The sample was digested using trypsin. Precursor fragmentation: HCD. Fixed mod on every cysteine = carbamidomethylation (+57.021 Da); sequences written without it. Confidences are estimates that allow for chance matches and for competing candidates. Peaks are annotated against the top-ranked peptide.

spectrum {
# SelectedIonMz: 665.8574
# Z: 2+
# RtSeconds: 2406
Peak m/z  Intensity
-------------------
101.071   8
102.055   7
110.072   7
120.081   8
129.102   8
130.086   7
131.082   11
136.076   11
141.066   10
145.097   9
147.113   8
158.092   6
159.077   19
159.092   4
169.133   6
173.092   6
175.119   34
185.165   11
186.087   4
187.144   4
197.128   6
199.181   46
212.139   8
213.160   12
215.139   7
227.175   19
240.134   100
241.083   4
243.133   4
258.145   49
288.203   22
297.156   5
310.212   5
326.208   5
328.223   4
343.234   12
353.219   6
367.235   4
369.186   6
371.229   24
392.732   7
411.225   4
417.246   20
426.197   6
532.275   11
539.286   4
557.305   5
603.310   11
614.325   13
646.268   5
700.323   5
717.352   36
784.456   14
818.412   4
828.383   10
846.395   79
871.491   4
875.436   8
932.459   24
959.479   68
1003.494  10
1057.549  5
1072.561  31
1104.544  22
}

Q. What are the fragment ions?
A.
  175.12 y1
  557.31 y5
  614.33 y6
  818.41 y8
  875.44 y9
  932.46 y10
  1003.49 y11
  1104.54 y12
  227.18 b2
  328.22 b3
  158.09 y1-NH3
  310.21 b3-H2O
  199.18 a2
  186.09 int AGG
  120.08 imm F

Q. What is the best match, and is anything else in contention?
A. LITAGGGFGPVADR (prob. 90%)
Apparently also in the isolation window: GTVLIENADELR, 2+, precursor 665.35. Ions: b2 159.08, b3 258.15, y2 288.20, b4 371.23, y3 417.25, y4 532.28, y5 603.31, y6 717.35, y7 846.40, y8 959.48, y9 1072.56